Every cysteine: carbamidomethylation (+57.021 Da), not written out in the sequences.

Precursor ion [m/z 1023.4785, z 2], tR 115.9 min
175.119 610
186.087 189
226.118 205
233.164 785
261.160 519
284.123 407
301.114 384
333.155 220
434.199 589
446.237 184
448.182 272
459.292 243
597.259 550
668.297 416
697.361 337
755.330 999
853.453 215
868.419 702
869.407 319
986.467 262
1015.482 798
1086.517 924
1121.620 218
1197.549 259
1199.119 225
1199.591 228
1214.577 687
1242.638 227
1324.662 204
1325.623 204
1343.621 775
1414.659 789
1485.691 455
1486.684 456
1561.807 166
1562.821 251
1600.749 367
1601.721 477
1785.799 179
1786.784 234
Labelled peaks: {"175.12": "y1", "186.09": "internal GQ", "233.16": "a2", "261.16": "b2", "301.11": "internal GQD", "333.16": "internal FGQ", "434.20": "y4", "446.24": "b4", "448.18": "internal FGQD", "597.26": "y5", "668.30": "y6", "755.33": "y7", "868.42": "y8", "1015.48": "y9", "1086.52": "y10", "1197.55": "y11-NH3", "1214.58": "y11", "1343.62": "y12", "1414.66": "y13", "1485.69": "y14", "1486.68": "y14 iso1", "1785.80": "y17"}
Proposed peptide: LFGQDAAEQAFLSAYGSDR - confident
Mods: none | Molecular formula: C90H132N24O31 | Mass error: -3.2 ppm | Intensity explained: 71% | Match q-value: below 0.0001 | Order not shown by the fragments: L1-F2, G3-Q4, G16-D18

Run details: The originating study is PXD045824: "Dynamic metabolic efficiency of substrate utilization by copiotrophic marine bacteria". The study covers Alteromonas macleodii and Ruegeria pomeroyi DSS-3. Recorded for this sample: strain: DSS-3; material: cells; medium: acetate. The protein sample was treated with trypsin for digestion. Acquisition was done on Orbitrap Fusion.